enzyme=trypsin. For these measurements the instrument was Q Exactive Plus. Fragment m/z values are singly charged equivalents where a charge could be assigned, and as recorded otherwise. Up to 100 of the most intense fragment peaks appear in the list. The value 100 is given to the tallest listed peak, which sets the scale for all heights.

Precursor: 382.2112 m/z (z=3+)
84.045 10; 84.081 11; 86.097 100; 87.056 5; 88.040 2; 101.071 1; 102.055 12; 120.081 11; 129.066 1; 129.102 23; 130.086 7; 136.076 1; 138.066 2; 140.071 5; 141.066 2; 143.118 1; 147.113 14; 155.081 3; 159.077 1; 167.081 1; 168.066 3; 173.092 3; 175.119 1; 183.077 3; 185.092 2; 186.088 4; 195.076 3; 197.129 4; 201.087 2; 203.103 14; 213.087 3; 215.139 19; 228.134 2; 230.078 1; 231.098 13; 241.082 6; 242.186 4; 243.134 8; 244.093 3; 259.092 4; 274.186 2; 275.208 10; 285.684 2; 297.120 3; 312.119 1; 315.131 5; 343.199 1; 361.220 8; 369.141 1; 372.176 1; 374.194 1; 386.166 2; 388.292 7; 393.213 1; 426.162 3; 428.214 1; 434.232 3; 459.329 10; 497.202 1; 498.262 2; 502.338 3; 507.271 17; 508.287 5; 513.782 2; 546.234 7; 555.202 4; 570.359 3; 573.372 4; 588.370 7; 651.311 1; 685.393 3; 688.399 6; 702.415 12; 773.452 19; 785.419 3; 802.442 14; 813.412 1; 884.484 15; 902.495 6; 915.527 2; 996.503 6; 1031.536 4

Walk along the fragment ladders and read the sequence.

In neutral form, the 3+ precursor at m/z 382.2112 has a mass of 1143.612 Da.

Here is the y series, read from the C-terminus and starting from water plus a proton (19.018):
y1 147.113: +128.095 = K
y2 275.208: +128.095 = K
y3 388.292: +113.084 = L/I
y4 459.329: +71.037 = A
y5 588.370: +129.041 = E
y6 702.415: +114.045 = N
y7 773.452: +71.037 = A
y8 902.495: +129.043 = E
y9 1031.536: +129.041 = E
MH+ exceeds the last y ion by 113.08, corresponding to L/I

b ions: N-terminus first, starting mass one proton (1.007):
b2 243.134: +242.127 = tentatively E + L/I, or K + N, order unknown
b3 372.176: +129.042 = E

Result: IEEANEALKK, 1143.614 Da (calculated). The masses do not tell L from I, so that choice is not read from the ladders.

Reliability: 99%
Matched peaks: imm E-H2O (84.045) | imm K-NH3 (84.081) | imm L/I (86.097) | imm N (87.056) | imm E (102.055) | y1-H2O (129.102) | y1-NH3 (130.086) | y1 (147.113) | internal-EA-CO (173.092) | internal-EA-H2O (183.077) | internal-AN (186.088) | internal-EA (201.087) | a2 (215.139) | internal-EE-CO (231.098) | internal-EE-H2O (241.082) | internal-LK (242.186) | b2 (243.134) | internal-NE (244.093) | internal-EE (259.092) | y2 (275.208) | y5-H2O++ (285.684) | internal-EAN-H2O (297.120) | internal-EAN (315.131) | y6-NH3++ (343.199) | b3 (372.176) | internal-ANEA (386.166) | y3 (388.292) | internal-NEAL (428.214) | y4 (459.329) | y9-H2O++ (507.271) | y5-H2O (570.359) | y5 (588.370) | y6-NH3 (685.393) | y6 (702.415) | y7 (773.452) | y8-H2O (884.484) | y8 (902.495) | y9 (1031.536)